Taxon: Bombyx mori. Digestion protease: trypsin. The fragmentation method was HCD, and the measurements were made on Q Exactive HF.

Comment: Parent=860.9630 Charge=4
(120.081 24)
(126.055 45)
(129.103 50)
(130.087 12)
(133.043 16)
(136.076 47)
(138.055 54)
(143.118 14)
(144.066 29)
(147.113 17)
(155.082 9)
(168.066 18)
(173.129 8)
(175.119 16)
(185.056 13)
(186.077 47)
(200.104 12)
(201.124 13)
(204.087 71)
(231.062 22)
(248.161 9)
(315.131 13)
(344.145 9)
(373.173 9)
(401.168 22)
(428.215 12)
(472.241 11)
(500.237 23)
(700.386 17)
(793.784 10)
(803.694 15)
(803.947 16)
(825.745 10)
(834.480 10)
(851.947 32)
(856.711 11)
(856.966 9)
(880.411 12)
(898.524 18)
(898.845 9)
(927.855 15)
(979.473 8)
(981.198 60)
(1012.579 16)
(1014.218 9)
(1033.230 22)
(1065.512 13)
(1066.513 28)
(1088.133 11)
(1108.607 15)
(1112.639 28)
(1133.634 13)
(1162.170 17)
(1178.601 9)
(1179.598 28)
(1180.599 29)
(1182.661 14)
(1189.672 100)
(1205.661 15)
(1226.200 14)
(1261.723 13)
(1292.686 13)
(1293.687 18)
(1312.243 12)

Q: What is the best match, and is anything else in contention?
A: N(deam)DLGVC(cam)SATAQVTVLDKPSRPEKPLTVSDITK (0.95)

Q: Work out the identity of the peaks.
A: 147.113 [y1], 248.161 [y2], 834.480 [y15^2], 898.524 [y16^2], 1012.579 [y18^2], 1112.639 [y20^2], 1162.170 [y21^2], 1226.200 [y22^2], 1261.723 [y23^2], 1312.243 [y24^2], 898.845 [y25^3], 927.855 [y26^3], 981.198 [y27^3], 1014.218 [y28^3], 1033.230 [y29^3], 231.062 [b2], 344.145 [b3], 401.168 [b4], 500.237 [b5], 129.103 [y1-18], 130.087 [y1-17], 373.173 [a4], 472.241 [a5], 428.215 [DKPS internal], 133.043 [Imm-C(cam)]

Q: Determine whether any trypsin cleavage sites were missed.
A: No missed cleavages.

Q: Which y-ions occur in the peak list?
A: y1, y2, y15, y16, y18, y20, y21, y22, y23, y24, y25, y26, y27, y28 and y29.

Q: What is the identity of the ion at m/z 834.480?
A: Peak at m/z 834.480, assigned y15^2: the last 15 residues (PSRPEKPLTVSDITK), charge 2+.